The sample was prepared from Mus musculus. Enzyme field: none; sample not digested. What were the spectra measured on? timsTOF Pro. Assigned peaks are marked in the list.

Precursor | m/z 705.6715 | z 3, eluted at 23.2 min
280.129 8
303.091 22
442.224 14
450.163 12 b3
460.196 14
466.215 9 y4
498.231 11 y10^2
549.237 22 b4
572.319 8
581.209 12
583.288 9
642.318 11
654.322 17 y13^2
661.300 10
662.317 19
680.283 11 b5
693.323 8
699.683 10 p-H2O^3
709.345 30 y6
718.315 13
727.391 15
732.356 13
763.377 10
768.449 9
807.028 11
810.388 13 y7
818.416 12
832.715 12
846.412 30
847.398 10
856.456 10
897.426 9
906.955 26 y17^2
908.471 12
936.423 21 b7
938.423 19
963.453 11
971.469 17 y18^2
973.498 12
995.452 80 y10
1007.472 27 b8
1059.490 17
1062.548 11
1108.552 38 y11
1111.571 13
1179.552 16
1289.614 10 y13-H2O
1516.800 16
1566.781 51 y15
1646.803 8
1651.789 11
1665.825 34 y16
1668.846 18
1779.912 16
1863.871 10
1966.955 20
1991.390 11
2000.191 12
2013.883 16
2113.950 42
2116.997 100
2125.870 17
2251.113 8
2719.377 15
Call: [+42.0106]-MEFVMKQALGGATKDMGKM (99%)
Mods: acetylation on the N-terminus
Elemental formula: C90H151N23O27S4
Calculated mass: 2114.0033 Da
Precursor error: -5.0 ppm
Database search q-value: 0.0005
From protein: Complexin-1 (Cplx1, P63040)
Order not shown by the fragments: G10-A12, K14-D15, M16-M19